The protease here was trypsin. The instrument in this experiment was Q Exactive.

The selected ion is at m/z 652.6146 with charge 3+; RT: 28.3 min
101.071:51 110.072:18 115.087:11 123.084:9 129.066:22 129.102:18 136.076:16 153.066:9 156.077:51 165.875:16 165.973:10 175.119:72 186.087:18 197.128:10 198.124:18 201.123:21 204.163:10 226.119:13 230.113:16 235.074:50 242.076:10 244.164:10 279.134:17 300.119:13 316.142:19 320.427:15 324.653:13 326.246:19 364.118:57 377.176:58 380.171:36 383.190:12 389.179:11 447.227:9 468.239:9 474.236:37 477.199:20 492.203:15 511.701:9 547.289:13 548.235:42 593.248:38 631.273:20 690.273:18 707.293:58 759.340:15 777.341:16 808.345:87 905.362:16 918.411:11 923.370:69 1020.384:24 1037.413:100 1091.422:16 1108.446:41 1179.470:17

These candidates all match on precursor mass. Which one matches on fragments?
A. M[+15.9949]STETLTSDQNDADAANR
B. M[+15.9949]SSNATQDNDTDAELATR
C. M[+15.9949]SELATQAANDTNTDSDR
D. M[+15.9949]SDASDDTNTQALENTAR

C - M[+15.9949]SELATQAANDTNTDSDR. For the b and y ions, the match counts are 2 for A, 2 for B, 15 for C and 2 for D.

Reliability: confident
Interpreted peaks: y1+ (175.119), y3+ (377.176), y4+ (492.203), y5+ (593.248), y6+ (707.293), y7+ (808.345), y8+ (923.370), y9+ (1037.413), y10+ (1108.446), y11+ (1179.470), b2+ (235.074), b3+ (364.118), b4+ (477.199), b5+ (548.235), b7+ (777.341), y6-NH3+ (690.273), y8-H2O+ (905.362), y9-NH3+ (1020.384), y10-NH3+ (1091.422), b3-CH4SO+ (300.119), b6-H2O+ (631.273), b7-H2O+ (759.340), internal AN (186.087), internal TQ (230.113), imm(Q) (101.071)